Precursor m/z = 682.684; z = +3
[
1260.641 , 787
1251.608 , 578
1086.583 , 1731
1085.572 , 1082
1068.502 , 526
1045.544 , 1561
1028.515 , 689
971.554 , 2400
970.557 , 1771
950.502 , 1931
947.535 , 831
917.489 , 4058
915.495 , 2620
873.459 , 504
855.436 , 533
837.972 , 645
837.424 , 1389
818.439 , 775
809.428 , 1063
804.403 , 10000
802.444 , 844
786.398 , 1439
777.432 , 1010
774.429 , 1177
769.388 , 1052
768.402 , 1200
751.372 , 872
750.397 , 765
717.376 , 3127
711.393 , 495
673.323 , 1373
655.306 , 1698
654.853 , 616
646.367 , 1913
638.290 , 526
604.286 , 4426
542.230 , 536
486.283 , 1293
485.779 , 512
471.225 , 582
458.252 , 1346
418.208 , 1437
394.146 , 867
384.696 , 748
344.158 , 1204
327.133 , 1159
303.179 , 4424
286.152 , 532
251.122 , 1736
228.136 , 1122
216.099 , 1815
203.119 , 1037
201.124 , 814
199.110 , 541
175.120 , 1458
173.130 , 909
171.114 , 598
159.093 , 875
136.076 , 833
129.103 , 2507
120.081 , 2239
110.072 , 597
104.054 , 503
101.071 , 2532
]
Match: INQDTTISQQLSLWDQR
Confidence: leaning, 70%
Alternatives: INQDTTISQQISLWDQR [doubtful, 25%]
Identified fragments (best match):
y6: 804.403
y4: 604.286
y2: 303.179
y7: 917.489
y5: 717.376
imm Q: 101.071
internal SQ: 216.099
b6-H2O: 655.306
y8: 1045.544
y1: 175.120
b7: 786.398
y3: 418.208
y14-NH3²⁺: 837.424
b6: 673.323
internal SQQ: 344.158
b7-H2O: 768.402
b2: 228.136
b7-NH3: 769.388
internal IS-CO: 173.130
imm W: 159.093
internal IS: 201.124
y10: 1260.641
y8-NH3: 1028.515
b4: 471.225
b8-H2O: 855.436
y2-NH3: 286.152

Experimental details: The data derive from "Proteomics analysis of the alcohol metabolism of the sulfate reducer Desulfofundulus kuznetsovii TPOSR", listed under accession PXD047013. The biological material was derived from Desulfofundulus sp. TPOSR. Sample details: strain: TPOSR (DSM 110707); genome: GCF_011393055.1; material: cells; treatment: lactate (20 mM) as electron donor; time: mid-exponential phase. enzyme=trypsin. Tandem mass spectra were obtained on Orbitrap Exploris 480 by means of HCD fragmentation.